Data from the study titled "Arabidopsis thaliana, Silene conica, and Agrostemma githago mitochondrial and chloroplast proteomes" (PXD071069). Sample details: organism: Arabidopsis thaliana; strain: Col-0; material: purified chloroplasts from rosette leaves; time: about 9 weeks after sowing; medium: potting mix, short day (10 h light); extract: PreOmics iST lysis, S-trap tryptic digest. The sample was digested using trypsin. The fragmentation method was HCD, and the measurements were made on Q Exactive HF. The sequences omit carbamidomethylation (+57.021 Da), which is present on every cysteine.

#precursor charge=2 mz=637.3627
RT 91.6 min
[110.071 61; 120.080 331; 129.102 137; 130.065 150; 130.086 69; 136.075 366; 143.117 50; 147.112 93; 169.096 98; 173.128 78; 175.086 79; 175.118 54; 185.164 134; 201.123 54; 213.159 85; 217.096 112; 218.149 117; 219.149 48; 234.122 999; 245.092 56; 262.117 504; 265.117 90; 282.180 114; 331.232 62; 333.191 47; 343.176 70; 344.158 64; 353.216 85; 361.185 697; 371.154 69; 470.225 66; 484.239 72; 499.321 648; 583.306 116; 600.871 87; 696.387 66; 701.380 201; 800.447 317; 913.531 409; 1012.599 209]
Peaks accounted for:
m/z 147.11: y(1) +K
m/z 218.15: y(2) +A
m/z 331.23: y(3) +I
m/z 499.32: y(5) +PA
m/z 701.38: y(7) +SD
m/z 800.45: y(8) +V
m/z 913.53: y(9) +I
m/z 1012.60: y(10) +V
m/z 262.12: b(2) +NF
m/z 361.19: b(3) +V
m/z 129.10: y(1)-H2O
m/z 130.09: y(1)-NH3
m/z 201.12: y(2)-NH3
m/z 245.09: b(2)-NH3
m/z 343.18: b(3)-H2O
m/z 344.16: b(3)-NH3
m/z 234.12: a(2)
m/z 333.19: a(3)
m/z 169.10: int PA
m/z 185.16: int VI-CO
m/z 213.16: int VI
m/z 282.18: int PAI
m/z 353.22: int PAIA
m/z 371.15: int SDPA
m/z 120.08: Imm-F
Potential peptides:
  NFVIVSDPAIAK	0.99
Modified residues: none
Elemental formula: C59H96N14O17
Theoretical neutral mass: 1272.7078 Da
Bonds covered: 8 of 11
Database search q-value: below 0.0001
Order taken from the database: N1-F2, S6-D7, P8-A9